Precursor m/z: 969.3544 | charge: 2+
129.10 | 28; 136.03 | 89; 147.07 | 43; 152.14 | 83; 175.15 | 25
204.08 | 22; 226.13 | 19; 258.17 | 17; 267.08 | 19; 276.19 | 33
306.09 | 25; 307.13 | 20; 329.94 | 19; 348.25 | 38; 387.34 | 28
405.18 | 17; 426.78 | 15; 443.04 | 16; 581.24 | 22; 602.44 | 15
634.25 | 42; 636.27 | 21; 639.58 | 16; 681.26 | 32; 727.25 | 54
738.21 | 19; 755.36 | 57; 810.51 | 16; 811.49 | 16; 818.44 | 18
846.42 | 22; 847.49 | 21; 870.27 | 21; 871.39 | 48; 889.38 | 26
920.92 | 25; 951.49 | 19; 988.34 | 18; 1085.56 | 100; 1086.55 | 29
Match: GNSDDEHPVAS[Phospho]DNDEEK - high
Neutral mass: 1936.694 Da
Ion assignments:
* 129.10 = y(1)-H2O
* 147.07 = y(1)
* 258.17 = y(2)-H2O
* 276.19 = y(2)
* 387.34 = y(3)-H2O
* 405.18 = y(3)
* 426.78 = b(8)^2+
* 634.25 = y(5)
* 727.25 = a(7)
* 738.21 = b(7)-NH3
* 755.36 = b(7)
* 818.44 = y(7)-H3PO4
* 889.38 = y(8)-H3PO4
* 951.49 = b(9)
* 988.34 = y(9)-H3PO4
* 1085.56 = y(10)-H3PO4

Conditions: The sample was obtained from Mus musculus. MS used: Orbitrap Fusion Lumos. Low-resolution MS/MS; allow 0.5 m/z on fragment masses.